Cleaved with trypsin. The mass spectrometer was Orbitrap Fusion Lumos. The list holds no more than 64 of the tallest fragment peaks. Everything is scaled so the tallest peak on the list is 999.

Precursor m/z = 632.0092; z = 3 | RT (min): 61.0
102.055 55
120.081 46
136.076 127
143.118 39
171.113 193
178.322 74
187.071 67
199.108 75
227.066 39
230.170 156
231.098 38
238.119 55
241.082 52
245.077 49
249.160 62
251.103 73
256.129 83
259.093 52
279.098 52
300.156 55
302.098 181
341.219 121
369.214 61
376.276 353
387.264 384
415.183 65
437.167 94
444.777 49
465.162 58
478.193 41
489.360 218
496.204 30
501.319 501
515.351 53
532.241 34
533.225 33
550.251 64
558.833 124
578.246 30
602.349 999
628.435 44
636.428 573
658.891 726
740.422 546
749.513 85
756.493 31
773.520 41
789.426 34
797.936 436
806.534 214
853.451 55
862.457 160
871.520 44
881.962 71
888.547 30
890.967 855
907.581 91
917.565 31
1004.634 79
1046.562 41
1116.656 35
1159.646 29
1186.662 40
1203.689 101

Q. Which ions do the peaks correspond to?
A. 102.055 -> imm(E), 136.076 -> imm(Y), 143.118 -> a2, 171.113 -> b2, 187.071 -> internal-GE, 227.066 -> internal-ED-H2O, 230.170 -> tag ion, 245.077 -> internal-ED, 251.103 -> internal-DY-CO, 279.098 -> internal-DY, 300.156 -> b3, 302.098 -> internal-GED, 376.276 -> y1, 387.264 -> y4++, 415.183 -> b4, 444.777 -> y5++, 465.162 -> internal-GEDY, 501.319 -> y6++, 515.351 -> y2-NH3, 550.251 -> a5, 558.833 -> y7++, 578.246 -> b5, 602.349 -> y8++, 628.435 -> y3-NH3, 658.891 -> y9++, 740.422 -> y10++, 756.493 -> y4-NH3, 773.520 -> y4, 789.426 -> y11-NH3++, 797.936 -> y11++, 853.451 -> y12-H2O++, 862.457 -> y12++, 871.520 -> y5-NH3, 881.962 -> y13-H2O++, 888.547 -> y5, 890.967 -> y13++, 1116.656 -> y7, 1186.662 -> y8-NH3, 1203.689 -> y8

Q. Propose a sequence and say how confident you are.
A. IGEDYISDLDQLRK(+229.16) (99%)